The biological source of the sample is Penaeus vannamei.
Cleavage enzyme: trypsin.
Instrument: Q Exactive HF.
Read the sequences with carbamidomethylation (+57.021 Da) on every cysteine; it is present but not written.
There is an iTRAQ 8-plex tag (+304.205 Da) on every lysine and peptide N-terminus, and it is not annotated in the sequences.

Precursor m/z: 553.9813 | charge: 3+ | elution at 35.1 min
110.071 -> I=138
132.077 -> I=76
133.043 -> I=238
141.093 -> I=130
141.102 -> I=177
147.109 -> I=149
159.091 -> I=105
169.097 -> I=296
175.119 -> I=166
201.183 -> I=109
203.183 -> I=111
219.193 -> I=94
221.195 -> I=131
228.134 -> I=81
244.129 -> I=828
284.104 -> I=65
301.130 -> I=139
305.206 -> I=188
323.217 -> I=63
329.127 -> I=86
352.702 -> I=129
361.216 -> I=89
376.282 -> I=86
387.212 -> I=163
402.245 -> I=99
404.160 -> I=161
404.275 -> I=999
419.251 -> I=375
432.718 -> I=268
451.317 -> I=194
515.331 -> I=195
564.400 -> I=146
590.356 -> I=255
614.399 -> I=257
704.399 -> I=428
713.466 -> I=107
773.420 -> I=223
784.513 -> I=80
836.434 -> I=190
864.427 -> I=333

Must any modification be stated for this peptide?
No, nothing to report.

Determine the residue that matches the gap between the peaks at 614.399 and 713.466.
Spacing 99.067 -> valine (V), residue mass 99.068.

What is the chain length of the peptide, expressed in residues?
Length: 13 residues.

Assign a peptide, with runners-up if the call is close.
NPDGSTAVVILNR
Estimated probability: 0.99

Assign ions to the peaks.
175.119  y1
402.245  y3
419.251  b1
515.331  y4
614.399  y5
713.466  y6

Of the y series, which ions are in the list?
y1, y3, y4, y5 and y6.

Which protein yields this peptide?
Glucosylceramidase (C7M84_005259, A0A423TIA5), residues 456 to 468 (shared; other genes: 2).

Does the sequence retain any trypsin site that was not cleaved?
Count: 0.